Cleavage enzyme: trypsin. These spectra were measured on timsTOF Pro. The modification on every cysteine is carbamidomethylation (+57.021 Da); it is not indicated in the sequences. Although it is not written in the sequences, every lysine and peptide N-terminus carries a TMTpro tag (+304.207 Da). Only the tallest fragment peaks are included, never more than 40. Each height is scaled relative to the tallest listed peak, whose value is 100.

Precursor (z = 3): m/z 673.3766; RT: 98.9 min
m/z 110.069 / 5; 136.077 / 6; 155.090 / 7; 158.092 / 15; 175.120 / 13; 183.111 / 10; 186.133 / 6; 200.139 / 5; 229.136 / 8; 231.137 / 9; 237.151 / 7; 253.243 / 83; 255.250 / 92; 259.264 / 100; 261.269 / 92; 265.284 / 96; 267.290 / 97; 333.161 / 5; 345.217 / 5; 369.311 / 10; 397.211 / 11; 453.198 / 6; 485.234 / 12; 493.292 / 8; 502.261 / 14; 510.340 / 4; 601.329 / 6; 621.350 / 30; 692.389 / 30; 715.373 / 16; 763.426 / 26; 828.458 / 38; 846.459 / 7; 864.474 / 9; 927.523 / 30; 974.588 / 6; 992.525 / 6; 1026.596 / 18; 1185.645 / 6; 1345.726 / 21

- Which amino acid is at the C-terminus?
  R = arginine.

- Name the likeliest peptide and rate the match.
  - STQAATQVVLNVPETR: 0.99

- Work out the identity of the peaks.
  175.120 is y1, 502.261 is y4, 601.329 is y5, 715.373 is y6, 828.458 is y7, 927.523 is y8, 1026.596 is y9, 493.292 is b2, 621.350 is b3, 692.389 is b4, 763.426 is b5, 864.474 is b6, 992.525 is b7, 158.092 is y1-NH3, 485.234 is y4-NH3, 846.459 is b6-H2O

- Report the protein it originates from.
  Mitochondrial-processing peptidase subunit beta (Pmpcb, A0A8C2M9B3), residues 44 to 59.

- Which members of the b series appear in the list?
  b2, b3, b4, b5, b6 and b7.

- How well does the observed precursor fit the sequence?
  The m/z calculates to 673.3782, so the error is -2.4 ppm.